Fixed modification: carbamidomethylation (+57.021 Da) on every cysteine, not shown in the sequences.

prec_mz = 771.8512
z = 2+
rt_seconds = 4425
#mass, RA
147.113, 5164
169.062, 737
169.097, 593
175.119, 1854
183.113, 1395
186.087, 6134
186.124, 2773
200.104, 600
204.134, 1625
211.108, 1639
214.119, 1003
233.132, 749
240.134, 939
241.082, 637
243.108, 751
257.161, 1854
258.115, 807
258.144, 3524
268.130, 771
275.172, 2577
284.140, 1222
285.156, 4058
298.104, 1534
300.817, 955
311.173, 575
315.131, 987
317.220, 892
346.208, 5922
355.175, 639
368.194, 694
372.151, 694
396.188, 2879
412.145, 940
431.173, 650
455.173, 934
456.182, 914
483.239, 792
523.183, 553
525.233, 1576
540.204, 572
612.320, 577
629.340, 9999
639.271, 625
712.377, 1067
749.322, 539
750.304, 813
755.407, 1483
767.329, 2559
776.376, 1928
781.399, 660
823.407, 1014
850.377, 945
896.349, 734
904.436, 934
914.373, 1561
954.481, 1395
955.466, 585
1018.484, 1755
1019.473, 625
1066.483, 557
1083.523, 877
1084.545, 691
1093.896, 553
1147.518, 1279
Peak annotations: {"y1": 147.113, "y2": 275.172, "y3": 346.208, "y5": 629.340, "y6": 776.376, "y7": 904.436, "y8": 1018.484, "y9": 1147.518, "b2": 211.108, "b3": 268.130, "b4": 396.188, "b5": 525.233, "b6": 639.271, "b7": 767.329, "b8": 914.373, "y2-H2O": 257.161, "y2-NH3": 258.144, "y5-NH3": 612.320, "y6-CH4SO": 712.377, "y8-CH4SO": 954.481, "y9-CH4SO": 1083.523, "b7-H2O": 749.322, "b7-NH3": 750.304, "b8-H2O": 896.349, "a2": 183.113, "a3": 240.134, "a4": 368.194, "int. GQ": 186.087, "int. AQ": 200.104, "int. NQ": 243.108, "int. PW": 284.140, "int. VGQ": 285.156, "int. GQE": 315.131, "int. PWA": 355.175, "int. QEN": 372.151, "int. M(+15.99)PW": 431.173, "int. PWAQ": 483.239}
Rank 1: (-17.03)-QVGQENQM(+15.99)PWAQK - almost certain
Calculated mass: 1541.6933 Da; Error: -3.5 ppm; Explained intensity: 74%; Backbone bonds with an ion: 10 of 12; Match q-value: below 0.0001; Protein match: Maleylacetoacetate isomerase (Gstz1, P57113); Location: 121-133; Protein's organism: Rattus norvegicus; Stretches of unproven order: Q1-V2, P9-W10

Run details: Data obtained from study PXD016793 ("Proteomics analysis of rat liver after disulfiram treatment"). Material from Rattus norvegicus was analysed. Liver homogenized in sodium deoxycholate buffer, reduced/alkylated (TCEP, chloroacetamide), trypsin digested, SDB-RPS StageTip cleanup; nanoLC C18 120 min gradient, Q Exactive HF-X DDA top20 HCD positive mode; MaxQuant LFQ. Sample conditions: strain: Sprague-Dawley; material: liver; treatment: disulfiram; dose: 100 mg/kg body weight; medium: standard diet; time: 12 weeks. Cleavage enzyme: trypsin. The spectra were recorded with HCD fragmentation.